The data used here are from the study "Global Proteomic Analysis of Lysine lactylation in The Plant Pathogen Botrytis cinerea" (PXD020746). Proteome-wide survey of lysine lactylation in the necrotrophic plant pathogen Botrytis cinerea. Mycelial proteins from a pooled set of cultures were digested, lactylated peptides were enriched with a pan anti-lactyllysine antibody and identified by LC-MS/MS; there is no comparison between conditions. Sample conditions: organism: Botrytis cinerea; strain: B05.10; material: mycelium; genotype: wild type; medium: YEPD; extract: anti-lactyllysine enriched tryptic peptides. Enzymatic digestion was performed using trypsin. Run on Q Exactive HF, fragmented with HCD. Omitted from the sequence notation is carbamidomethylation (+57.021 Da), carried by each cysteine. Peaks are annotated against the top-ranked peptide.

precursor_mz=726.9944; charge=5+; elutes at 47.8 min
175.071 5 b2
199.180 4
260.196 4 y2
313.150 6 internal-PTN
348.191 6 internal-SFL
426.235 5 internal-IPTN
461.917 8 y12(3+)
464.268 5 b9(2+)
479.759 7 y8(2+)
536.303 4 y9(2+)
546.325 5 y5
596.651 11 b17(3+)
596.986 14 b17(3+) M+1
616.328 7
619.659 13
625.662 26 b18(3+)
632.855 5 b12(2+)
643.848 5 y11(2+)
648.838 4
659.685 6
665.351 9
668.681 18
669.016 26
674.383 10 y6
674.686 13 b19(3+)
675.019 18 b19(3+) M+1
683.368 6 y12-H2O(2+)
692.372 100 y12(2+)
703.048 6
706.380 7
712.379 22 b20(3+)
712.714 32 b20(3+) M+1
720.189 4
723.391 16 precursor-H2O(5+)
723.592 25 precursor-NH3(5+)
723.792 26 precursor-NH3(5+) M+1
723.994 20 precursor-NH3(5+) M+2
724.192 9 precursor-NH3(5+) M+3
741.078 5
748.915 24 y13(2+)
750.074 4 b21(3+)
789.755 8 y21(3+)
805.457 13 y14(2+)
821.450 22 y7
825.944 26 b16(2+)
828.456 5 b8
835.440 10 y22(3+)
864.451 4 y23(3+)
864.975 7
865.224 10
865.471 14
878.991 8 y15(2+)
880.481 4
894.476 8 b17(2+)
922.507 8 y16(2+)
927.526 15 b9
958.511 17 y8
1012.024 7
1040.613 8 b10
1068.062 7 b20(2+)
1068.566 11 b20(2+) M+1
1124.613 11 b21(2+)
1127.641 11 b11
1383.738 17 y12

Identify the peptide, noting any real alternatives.
1. SSSSLRPLVLSHGSLEHSFLIPTNIHFQASQIK | 0.99

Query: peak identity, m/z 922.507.
The peak at m/z 922.507 is the ion y16(2+), which here means the last 16 residues (SFLIPTNIHFQASQIK), charge 2+.

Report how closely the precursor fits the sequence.
Calculated m/z 726.9936 implies an error of +1.0 ppm.